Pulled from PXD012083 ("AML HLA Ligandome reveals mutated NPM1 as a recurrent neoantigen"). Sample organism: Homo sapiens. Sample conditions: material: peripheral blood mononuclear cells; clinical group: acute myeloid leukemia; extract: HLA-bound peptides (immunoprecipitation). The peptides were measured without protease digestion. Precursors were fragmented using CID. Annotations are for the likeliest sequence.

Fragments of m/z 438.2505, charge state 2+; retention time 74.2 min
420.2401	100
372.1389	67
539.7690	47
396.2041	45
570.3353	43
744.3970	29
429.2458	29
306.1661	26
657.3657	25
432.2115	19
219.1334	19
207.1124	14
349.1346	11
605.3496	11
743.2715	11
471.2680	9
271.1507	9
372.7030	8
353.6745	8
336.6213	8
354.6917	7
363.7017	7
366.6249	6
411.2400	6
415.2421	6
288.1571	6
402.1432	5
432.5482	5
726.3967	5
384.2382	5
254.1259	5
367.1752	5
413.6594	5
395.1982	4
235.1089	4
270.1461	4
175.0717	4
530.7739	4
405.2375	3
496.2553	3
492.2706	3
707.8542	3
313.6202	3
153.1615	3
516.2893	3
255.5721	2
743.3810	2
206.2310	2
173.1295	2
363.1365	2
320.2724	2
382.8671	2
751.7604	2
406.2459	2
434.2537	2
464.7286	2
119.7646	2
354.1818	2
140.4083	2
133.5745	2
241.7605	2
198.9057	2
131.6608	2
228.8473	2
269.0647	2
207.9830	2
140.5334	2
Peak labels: y2 +SL at 219.1334; y3 +S at 306.1661; y4 +V at 405.2375; y5 +S at 492.2706; y6 +L at 605.3496; b2 +NR at 271.1507; b3 +L at 384.2382; b4 +S at 471.2680; b5 +V at 570.3353; b6 +S at 657.3657; b7 +S at 744.3970; b7^2 at 372.7030; y3-18 at 288.1571; b2-17 at 254.1259; b7-18 at 726.3967; b7-18^2 at 363.7017; p-18^2 at 429.2458
Sequences that fit:
- NRLSVSSL [99%]
Modified residues: none
Calculated mass: 874.4872 Da
Intensity explained: 35%
Cleavages seen: 6 of 7
Observed mass: 874.486 Da
Stretches of unproven order: N1-R2